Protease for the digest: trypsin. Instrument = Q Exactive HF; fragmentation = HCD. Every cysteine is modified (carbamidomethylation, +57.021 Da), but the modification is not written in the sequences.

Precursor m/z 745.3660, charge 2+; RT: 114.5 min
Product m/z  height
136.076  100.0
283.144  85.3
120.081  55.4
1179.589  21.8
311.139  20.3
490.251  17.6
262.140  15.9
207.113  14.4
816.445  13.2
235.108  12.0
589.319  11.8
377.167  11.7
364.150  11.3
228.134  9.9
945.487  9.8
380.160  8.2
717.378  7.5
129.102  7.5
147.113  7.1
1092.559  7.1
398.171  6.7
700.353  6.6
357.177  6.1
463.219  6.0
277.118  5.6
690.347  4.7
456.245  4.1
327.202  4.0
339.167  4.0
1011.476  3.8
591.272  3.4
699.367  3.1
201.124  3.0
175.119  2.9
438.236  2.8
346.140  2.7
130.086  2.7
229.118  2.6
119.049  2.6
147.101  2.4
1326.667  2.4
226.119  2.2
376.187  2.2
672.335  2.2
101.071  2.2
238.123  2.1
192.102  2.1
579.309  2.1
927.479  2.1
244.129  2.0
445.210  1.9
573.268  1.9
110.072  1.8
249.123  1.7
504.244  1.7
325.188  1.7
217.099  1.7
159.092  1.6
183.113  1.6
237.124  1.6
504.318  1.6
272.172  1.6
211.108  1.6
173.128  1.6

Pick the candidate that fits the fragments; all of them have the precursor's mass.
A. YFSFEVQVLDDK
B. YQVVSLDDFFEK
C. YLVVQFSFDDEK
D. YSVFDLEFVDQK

Select A (YFSFEVQVLDDK). Matched b and y ions by option: 13 for A, 2 for B, 2 for C and 2 for D.

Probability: 0.99
Fragment assignments: imm Q = 101.07; imm F = 120.08; y1-H2O = 129.10; y1-NH3 = 130.09; imm Y = 136.08; y1 = 147.11; EV-CO internal = 201.12; FS-CO internal = 207.11; EV-H2O internal = 211.11; FS-H2O internal = 217.10; VQ internal = 228.13; EV internal = 229.12; FS internal = 235.11; y2-H2O = 244.13; FE-CO internal = 249.12; y2 = 262.14; FE internal = 277.12; a2 = 283.14; b2 = 311.14; VQV internal = 327.20; EVQ-H2O internal = 339.17; SFE-H2O internal = 346.14; EVQ internal = 357.18; SFE internal = 364.15; FEV internal = 376.19; y3 = 377.17; b3-H2O = 380.16; b3 = 398.17; EVQV internal = 456.25; SFEV internal = 463.22; y4 = 490.25; FEVQ internal = 504.24; y5 = 589.32; y6-H2O = 699.37; y6-NH3 = 700.35; y6 = 717.38; y7 = 816.45; y8-H2O = 927.48; y8 = 945.49; y9 = 1092.56; y10 = 1179.59; y11 = 1326.67